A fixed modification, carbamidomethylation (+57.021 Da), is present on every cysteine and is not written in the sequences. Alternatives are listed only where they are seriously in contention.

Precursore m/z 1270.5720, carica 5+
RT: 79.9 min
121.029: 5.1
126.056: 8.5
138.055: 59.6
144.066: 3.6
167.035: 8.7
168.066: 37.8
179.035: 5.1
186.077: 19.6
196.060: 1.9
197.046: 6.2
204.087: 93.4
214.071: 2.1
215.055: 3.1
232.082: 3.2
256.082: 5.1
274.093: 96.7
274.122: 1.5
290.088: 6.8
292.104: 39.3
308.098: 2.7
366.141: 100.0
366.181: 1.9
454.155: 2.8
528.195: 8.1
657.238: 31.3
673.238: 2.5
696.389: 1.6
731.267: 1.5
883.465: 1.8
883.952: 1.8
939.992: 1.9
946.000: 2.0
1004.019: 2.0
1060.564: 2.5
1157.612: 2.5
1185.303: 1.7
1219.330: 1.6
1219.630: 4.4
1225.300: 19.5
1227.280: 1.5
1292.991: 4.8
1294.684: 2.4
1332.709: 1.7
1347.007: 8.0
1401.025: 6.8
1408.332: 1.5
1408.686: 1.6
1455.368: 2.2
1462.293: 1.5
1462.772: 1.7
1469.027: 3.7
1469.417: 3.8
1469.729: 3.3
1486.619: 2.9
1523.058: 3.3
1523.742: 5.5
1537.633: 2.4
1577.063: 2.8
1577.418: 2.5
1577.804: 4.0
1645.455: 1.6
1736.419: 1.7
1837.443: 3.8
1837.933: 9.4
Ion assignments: none
Match: not identified

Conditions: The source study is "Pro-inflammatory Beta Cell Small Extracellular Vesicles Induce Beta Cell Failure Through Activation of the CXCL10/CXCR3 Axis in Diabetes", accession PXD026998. The sample was sourced from Mus musculus. Recorded for this sample: strain: MIN6; material: small extracellular vesicles from beta cells; treatment: pro-inflammatory cytokines. The protein sample was treated with trypsin for digestion. Acquired on Orbitrap Fusion Lumos with HCD.